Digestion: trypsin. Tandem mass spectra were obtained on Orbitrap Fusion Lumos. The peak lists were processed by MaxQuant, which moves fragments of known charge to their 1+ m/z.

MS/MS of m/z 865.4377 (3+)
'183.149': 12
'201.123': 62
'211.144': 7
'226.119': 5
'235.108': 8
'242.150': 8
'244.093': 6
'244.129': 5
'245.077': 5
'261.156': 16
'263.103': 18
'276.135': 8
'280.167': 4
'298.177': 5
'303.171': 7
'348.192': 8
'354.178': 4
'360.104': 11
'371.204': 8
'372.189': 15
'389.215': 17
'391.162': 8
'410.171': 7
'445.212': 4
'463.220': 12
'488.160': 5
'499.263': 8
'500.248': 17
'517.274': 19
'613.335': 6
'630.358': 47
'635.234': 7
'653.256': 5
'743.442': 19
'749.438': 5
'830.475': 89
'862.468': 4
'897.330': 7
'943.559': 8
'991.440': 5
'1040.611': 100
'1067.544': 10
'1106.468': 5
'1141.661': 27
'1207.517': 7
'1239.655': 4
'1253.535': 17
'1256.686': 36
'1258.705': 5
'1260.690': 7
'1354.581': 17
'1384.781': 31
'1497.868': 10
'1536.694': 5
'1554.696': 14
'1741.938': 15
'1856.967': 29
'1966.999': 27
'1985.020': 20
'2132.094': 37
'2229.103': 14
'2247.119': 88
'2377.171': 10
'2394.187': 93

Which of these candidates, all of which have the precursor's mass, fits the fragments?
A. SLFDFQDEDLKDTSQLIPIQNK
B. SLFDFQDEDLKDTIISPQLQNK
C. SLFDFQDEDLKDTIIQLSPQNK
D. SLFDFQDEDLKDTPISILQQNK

Option D.

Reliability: 99%
Fragment matches: 183.149 int(PI-CO) | 201.123 b2 | 211.144 int(PI) | 235.108 int(FD-CO) | 242.150 int(LQ) | 244.093 int(QD) | 244.129 y2-NH3 | 245.077 int(DE) | 261.156 y2 | 263.103 int(FD) | 276.135 int(FQ) | 280.167 int(PIS-H2O) | 298.177 int(PIS) | 348.192 b3 | 360.104 int(DED) | 371.204 y3-H2O | 372.189 y3-NH3 | 389.215 y3 | 391.162 int(DFQ) | 410.171 int(FDF) | 445.212 b4-H2O | 463.220 b4 | 488.160 int(QDED) | 499.263 y4-H2O | 500.248 y4-NH3 | 517.274 y4 | 613.335 y5-NH3 | 630.358 y5 | 743.442 y6 | 749.438 y13(2+) | 830.475 y7 | 862.468 y15-H2O(2+) | 943.559 y8 | 1040.611 y9 | 1141.661 y10 | 1239.655 y11-NH3 | 1256.686 y11 | 1384.781 y12 | 1497.868 y13 | 1536.694 b13-H2O | 1554.696 b13 | 1741.938 y15 | 1856.967 y16 | 1966.999 y17-H2O | 1985.020 y17 | 2132.094 y18 | 2229.103 y19-H2O | 2247.119 y19 | 2377.171 y20-NH3 | 2394.187 y20